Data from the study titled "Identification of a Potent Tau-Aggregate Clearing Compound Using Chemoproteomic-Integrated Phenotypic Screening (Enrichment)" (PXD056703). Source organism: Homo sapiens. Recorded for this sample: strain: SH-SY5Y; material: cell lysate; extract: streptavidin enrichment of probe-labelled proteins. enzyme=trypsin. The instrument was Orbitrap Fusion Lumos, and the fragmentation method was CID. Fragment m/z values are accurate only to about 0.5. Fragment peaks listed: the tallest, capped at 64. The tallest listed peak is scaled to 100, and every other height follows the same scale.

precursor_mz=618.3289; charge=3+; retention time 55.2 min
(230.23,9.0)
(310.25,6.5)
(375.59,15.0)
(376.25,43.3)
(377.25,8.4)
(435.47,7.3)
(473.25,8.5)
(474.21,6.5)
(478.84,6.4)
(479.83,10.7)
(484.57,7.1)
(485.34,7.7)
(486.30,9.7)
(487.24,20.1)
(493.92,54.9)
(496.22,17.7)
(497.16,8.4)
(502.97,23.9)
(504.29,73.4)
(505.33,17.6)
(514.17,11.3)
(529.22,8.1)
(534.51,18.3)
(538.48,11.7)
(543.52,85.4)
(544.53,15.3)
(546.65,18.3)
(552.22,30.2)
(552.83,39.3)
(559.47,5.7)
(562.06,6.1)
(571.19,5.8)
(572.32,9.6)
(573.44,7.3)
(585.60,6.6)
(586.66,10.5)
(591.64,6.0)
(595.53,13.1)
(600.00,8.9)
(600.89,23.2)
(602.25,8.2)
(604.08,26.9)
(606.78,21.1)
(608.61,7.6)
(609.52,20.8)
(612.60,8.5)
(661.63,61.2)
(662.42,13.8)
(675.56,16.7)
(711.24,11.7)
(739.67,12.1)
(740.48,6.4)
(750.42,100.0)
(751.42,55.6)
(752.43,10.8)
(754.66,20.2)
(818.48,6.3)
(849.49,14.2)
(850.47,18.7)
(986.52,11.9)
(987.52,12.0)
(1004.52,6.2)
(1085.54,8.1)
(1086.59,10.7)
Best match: ESESVDK[+229.1629]VMDQK[+229.1629]
Est. probability: 0.99
Other candidates: none found
Elemental formula: C72[13C]8H135N17[15N]2O28S
Theoretical neutral mass: 1851.9654 Da
Precursor error: -0.3 ppm
Explained intensity: 64%
Bonds covered: 10 of 11
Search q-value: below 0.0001
Source protein: Heterogeneous nuclear ribonucleoprotein D0 (HNRNPD, Q14103)
Organism: Homo sapiens
Order not shown by the fragments: E1-S2
Labelled peaks:
310.25 y3++
376.25 y1
377.25 y1 13C
486.30 y2-H2O
487.24 y2-NH3
493.92 b7-H2O++
502.97 b7++
504.29 y2
505.33 y2 13C
514.17 b5-H2O
543.52 b8-H2O++
546.65 y10+++
552.22 b8++
602.25 y3-NH3
604.08 y6++
612.60 prec-H2O+++
661.63 y7++
675.56 b10++
711.24 y8++
739.67 b11++
750.42 y4
751.42 y4 13C
754.66 y9++
849.49 y5
986.52 b7-H2O
1004.52 b7
1085.54 b8-H2O